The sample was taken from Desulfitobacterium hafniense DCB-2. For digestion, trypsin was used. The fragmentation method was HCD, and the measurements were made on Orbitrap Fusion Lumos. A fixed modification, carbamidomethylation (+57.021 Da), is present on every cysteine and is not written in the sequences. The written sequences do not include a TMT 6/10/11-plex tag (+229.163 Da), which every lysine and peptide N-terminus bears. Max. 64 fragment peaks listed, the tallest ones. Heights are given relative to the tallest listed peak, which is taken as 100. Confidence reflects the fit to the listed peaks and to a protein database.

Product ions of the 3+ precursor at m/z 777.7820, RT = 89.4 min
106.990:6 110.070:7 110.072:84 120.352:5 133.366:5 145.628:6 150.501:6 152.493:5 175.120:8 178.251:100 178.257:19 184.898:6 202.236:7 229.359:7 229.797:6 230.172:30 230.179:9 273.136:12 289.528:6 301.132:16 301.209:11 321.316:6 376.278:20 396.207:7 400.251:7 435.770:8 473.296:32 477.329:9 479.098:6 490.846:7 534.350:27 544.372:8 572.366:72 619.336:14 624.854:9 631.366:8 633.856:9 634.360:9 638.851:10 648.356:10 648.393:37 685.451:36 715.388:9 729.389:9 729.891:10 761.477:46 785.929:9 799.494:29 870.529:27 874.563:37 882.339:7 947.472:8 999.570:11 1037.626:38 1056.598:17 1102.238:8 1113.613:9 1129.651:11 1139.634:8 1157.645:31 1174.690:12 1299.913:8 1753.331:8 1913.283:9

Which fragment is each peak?
376.278 y1 +K, 477.329 y2 +T, 534.350 y3 +G, 648.393 y4 +N, 761.477 y5 +L, 874.563 y6 +L, 1037.626 y7 +Y, 1174.690 y8 +H, 301.209 b1 +A, 473.296 b3 +TA, 572.366 b4 +V, 685.451 b5 +L, 799.494 b6 +N, 870.529 b7 +A, 999.570 b8 +E, 1056.598 b9 +G, 1157.645 b10 +T, 729.389 b12^2 +HY, 785.929 b13^2 +L, 631.366 y4-NH3, 1139.634 b10-H2O, 638.851 b11-H2O^2, 544.372 a4, 1129.651 a10, 273.136 internal-HY-CO, 301.132 internal-HY, 110.072 H immonium, 230.172 whole tag, 729.891 b12^2 iso1

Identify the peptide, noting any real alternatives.
* ATAVLNAEGTHYLLNGTK	almost certain, 99%

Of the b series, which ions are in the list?
b1, b3, b4, b5, b6, b7, b8, b9, b10, b12 and b13.

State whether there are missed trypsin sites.
No, none.

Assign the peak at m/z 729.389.
That peak, m/z 729.389, is b12^2: the first 12 residues (ATAVLNAEGTHY), charge 2+.

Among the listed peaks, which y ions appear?
y1, y2, y3, y4, y5, y6, y7 and y8.